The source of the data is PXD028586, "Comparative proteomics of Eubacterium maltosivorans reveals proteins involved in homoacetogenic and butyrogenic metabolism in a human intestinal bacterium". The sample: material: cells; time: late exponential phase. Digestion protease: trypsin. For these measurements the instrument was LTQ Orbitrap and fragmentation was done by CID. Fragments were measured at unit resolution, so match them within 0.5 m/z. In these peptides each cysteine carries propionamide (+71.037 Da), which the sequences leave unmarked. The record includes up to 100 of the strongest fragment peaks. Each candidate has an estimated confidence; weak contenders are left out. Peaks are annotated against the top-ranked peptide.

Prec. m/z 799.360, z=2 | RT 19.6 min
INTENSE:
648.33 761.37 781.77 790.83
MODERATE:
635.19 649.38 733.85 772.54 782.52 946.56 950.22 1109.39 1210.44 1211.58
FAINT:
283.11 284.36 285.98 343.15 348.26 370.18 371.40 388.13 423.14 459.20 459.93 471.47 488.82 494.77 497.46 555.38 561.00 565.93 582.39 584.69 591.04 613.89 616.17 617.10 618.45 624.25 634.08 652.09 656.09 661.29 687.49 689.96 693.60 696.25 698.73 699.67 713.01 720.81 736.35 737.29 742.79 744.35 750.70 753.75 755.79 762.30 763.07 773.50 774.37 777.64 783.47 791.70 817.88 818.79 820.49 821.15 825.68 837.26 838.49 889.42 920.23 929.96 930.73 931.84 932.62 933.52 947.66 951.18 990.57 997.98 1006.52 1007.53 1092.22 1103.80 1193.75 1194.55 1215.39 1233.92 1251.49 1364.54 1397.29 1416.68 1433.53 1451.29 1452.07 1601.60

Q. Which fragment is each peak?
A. 348.26 is y3 | 648.33 is y6 | 761.37 is y7 | 889.42 is y8 | 946.56 is y9 | 1109.39 is y10 | 555.38 is y10²⁺ | 1210.44 is y11 | 742.79 is y14²⁺ | 388.13 is b4 | 652.09 is b6 | 837.26 is b8 | 950.22 is b9 | 1007.53 is b10 | 1364.54 is b13 | 459.20 is y4-H2O | 744.35 is y7-NH3 | 370.18 is b4-H2O | 634.08 is b6-H2O | 635.19 is b6-NH3 | 933.52 is b9-NH3 | 1433.53 is b14-H2O | 624.25 is a6 | 790.83 is p-H2O²⁺ | 649.38 is y6 isotope | 762.30 is y7 isotope | 947.66 is y9 isotope | 951.18 is b9 isotope

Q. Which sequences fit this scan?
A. NSGETYGQLGNENSK
Estimated confidence: high

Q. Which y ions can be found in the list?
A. y3, y6, y7, y8, y9, y10, y11 and y14.